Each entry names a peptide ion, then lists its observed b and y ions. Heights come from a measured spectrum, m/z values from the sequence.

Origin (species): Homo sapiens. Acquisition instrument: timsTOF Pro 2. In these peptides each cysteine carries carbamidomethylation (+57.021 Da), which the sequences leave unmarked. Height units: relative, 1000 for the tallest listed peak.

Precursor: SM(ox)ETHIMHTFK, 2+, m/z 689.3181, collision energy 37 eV
- (235.075,350) (b2)
- (294.181,421) (y2)
- (364.117,379) (b3)
- (395.229,1000) (y3)
- (465.165,407) (b4)
- (532.288,150) (y4)
- (602.224,193) (b5)
- (663.328,71) (y5)
- (715.308,229) (b6)
- (776.412,86) (y6)
- (846.348,79) (b7)
- (913.471,179) (y7)
- (1014.519,71) (y8)
- (1143.562,164) (y9)

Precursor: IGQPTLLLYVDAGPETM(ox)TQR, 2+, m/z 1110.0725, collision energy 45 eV
- (299.171,708) (b3)
- (404.225,415) (y3)
- (497.272,169) (b5)
- (551.261,169) (y4)
- (610.356,692) (b6)
- (652.308,631) (y5)
- (723.440,539) (b7)
- (836.524,677) (b8)
- (878.404,815) (y7)
- (935.425,508) (y8)
- (999.587,738) (b9)
- (1006.462,569) (y9)
- (1098.656,400) (b10)
- (1121.489,1000) (y10)
- (1220.558,785) (y11)
- (1383.621,154) (y12)

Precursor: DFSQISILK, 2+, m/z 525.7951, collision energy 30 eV
- (263.103,746) (b2)
- (460.313,1000) (y4)
- (573.397,806) (y5)
- (701.456,746) (y6)
- (788.488,880) (y7)
- (935.556,313) (y8)